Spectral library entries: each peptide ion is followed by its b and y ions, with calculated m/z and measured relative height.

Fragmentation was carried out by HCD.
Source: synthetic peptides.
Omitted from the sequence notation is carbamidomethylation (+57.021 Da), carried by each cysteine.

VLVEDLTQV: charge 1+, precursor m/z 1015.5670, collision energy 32
213.1598 100 b2
246.1448 19 y2
312.2282 40 b3
347.1925 21 y3
441.2708 36 b4
460.2766 2 y4
556.2977 72 b5
669.3818 25 b6
704.3461 2 y6
770.4294 12 b7
898.4880 7 b8

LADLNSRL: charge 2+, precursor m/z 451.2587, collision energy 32
132.1019 7 y1
185.1284 19 b2
300.1554 14 b3
375.2350 8 y3
394.7167 2 y7 2+
489.2780 34 y4
602.3621 39 y5
717.3890 100 y6
770.4155 2 b7
788.4261 61 y7

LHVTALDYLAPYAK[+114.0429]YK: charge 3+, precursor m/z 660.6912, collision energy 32
147.1128 3 y1
251.1503 10 b2
310.1761 4 y2
350.2187 9 b3
375.7109 2 b7 2+
442.2372 48 y6 2+
451.2664 3 b4
457.2425 5 b8 2+
477.7558 6 y7 2+
522.3035 9 b5
552.3140 12 y3
623.3511 26 y4
635.3875 9 b6
750.4145 65 b7
786.4145 23 y5
865.4616 3 y14 2+
883.4672 100 y6
913.4778 70 b8
954.5043 26 y7
1026.5619 11 b9
1067.5884 4 y8
1097.5990 7 b10

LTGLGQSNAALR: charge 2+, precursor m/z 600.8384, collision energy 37
175.1190 22 y1
215.1390 19 b2
272.1605 18 b3
288.2030 7 y2
359.2401 11 y3
380.2090 1 y7 2+
385.2445 1 b4
430.2773 10 y4
465.2618 1 y9 2+
544.3202 15 y5
631.3522 51 y6
759.4108 19 y7
816.4323 100 y8
929.5163 10 y9
986.5378 46 y10
1087.5854 9 y11

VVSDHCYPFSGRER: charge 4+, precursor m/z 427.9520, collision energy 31
175.1190 9 y1
199.1441 9 b2
302.6617 2 y5 2+
376.1959 2 y6 2+
424.7223 28 y7 2+
436.8683 70 y10 3+
475.2106 14 y11 3+
504.2213 100 y12 3+
506.2540 32 y8 2+
537.2441 49 y13 3+
586.2693 77 y9 2+
604.3162 3 y5
654.7988 27 y10 2+
712.3122 9 y11 2+
751.3846 2 y6
755.8282 11 y12 2+
848.4373 3 y7

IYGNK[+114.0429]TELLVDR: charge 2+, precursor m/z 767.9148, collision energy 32
175.1190 27 y1
277.1547 14 b2
290.1459 22 y2
334.1761 6 b3
389.2143 26 y3
396.2060 2 b6 2+
448.2191 3 b4
502.2984 31 y4
544.3090 13 y8 2+
601.3304 11 y9 2+
615.3824 30 y5
629.8411 16 y10 2+
690.3569 6 b5
711.3728 29 y11 2+
744.4250 42 y6
791.4046 1 b6
845.4727 100 y7
920.4472 3 b7
1033.5312 3 b8
1087.6106 24 y8
1146.6154 2 b9
1201.6536 12 y9
1258.6750 70 y10
1421.7383 8 y11

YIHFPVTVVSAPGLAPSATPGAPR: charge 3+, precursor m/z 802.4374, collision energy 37
172.1080 2 y3 2+
175.1190 2 y1
249.1452 1 y5 2+
272.1717 6 y2
400.2303 3 y4
414.2136 32 b3
427.2299 7 y9 2+
429.7291 2 b7 2+
479.2633 3 b8 2+
497.2831 28 y5
519.2905 2 y11 2+
561.2820 23 b4
572.3135 1 b10 2+
596.3276 2 y13 2+
598.3307 8 y6
658.3348 1 b5
669.3679 9 y7
756.3999 14 y8
757.4032 11 b6
853.4526 100 y9
858.4509 10 b7
924.4897 20 y10
957.5193 11 b8
1037.5739 4 y11
1056.5876 6 b9
1094.5953 6 y12
1143.6198 2 b10
1191.6481 26 y13
1214.6569 4 b11
1349.7172 2 y15
1368.7311 1 b13

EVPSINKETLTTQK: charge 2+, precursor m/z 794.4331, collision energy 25
147.1128 2 y1
229.1183 4 b2
275.1714 1 y2
376.2191 2 y3
477.2667 3 y4
680.3776 100 y12 2+
691.3985 2 y6
729.9117 5 y13 2+
820.4411 3 y7
948.5360 2 y8
1062.5790 6 y9
1175.6631 1 y10
1262.6951 2 y11
1359.7478 8 y12

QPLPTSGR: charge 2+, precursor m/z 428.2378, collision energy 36
175.1190 10 y1
232.1404 5 y2
259.1401 29 y5 2+
319.1725 20 y3
339.2027 2 b3
420.2201 39 y4
517.2729 100 y5
630.3569 42 y6
681.3566 2 b7
727.4097 5 y7

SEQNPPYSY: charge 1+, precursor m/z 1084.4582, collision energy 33
217.0819 2 b2
269.1132 2 y2
345.1405 3 b3
432.1765 1 y3
459.1834 4 b4
529.2293 12 y4
556.2361 3 b5
626.2820 100 y5
653.2889 1 b6
740.3250 2 y6
816.3522 1 b7
903.3843 2 b8